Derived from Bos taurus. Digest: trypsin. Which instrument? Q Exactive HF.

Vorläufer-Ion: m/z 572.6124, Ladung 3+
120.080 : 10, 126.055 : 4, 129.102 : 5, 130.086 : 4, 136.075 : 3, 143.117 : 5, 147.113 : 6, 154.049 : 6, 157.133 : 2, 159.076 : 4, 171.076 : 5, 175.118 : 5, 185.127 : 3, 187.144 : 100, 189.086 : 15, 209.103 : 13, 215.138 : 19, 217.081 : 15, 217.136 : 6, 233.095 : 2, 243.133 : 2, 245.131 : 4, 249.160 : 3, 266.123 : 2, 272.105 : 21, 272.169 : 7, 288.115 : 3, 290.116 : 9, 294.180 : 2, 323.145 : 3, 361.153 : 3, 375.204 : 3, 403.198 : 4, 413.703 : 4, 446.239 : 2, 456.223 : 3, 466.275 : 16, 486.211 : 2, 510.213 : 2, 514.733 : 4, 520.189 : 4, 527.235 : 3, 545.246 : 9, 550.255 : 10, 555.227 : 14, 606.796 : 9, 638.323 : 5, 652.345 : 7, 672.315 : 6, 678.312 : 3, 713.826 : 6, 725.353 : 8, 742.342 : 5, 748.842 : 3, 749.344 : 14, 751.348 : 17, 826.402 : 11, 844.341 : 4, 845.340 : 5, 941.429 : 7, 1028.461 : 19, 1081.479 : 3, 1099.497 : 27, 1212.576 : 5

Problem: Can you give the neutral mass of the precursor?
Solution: From (m/z − 1.00728) × 3 we get 1714.815 Da.

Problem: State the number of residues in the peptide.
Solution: 16 residues.

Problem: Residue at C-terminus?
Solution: K, lysine.

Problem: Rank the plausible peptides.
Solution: TLGTMIASDTSGDYRK
Match probability: 99%

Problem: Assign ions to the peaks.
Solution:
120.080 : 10 [?], 126.055 : 4 [?], 129.102 : 5 [y1-H2O], 130.086 : 4 [y1-NH3], 136.075 : 3 [imm. Y], 143.117 : 5 [?], 147.113 : 6 [y1], 154.049 : 6 [?], 157.133 : 2 [IA-CO internal], 159.076 : 4 [GT internal], 171.076 : 5 [TS-H2O internal], 175.118 : 5 [?], 185.127 : 3 [IA internal], 187.144 : 100 [a2], 189.086 : 15 [TS internal], 209.103 : 13 [?], 215.138 : 19 [b2], 217.081 : 15 [DT internal], 217.136 : 6 [MI-CO internal], 233.095 : 2 [TM internal], 243.133 : 2 [?], 245.131 : 4 [MI internal], 249.160 : 3 [?], 266.123 : 2 [?], 272.105 : 21 [GTM-H2O internal], 272.169 : 7 [?], 288.115 : 3 [?], 290.116 : 9 [GTM internal], 294.180 : 2 [?], 323.145 : 3 [?], 361.153 : 3 [?], 375.204 : 3 [?], 403.198 : 4 [LGTM internal], 413.703 : 4 [y7^2], 446.239 : 2 [?], 456.223 : 3 [?], 466.275 : 16 [y3], 486.211 : 2 [?], 510.213 : 2 [?], 514.733 : 4 [y9^2], 520.189 : 4 [?], 527.235 : 3 [?], 545.246 : 9 [?], 550.255 : 10 [y10^2], 555.227 : 14 [?], 606.796 : 9 [y11^2], 638.323 : 5 [y5], 652.345 : 7 [?], 672.315 : 6 [y12^2], 678.312 : 3 [?], 713.826 : 6 [y13-H2O^2], 725.353 : 8 [y6], 742.342 : 5 [y14-H2O^2], 748.842 : 3 [?], 749.344 : 14 [?], 751.348 : 17 [y14^2], 826.402 : 11 [y7], 844.341 : 4 [?], 845.340 : 5 [?], 941.429 : 7 [y8], 1028.461 : 19 [y9], 1081.479 : 3 [y10-H2O], 1099.497 : 27 [y10], 1212.576 : 5 [y11]

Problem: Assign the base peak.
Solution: That's a2 at m/z 187.144, in other words the first 2 residues (TL), charge 1+, minus CO.

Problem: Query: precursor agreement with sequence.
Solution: The error is -2.5 ppm relative to the theoretical m/z of 572.6138.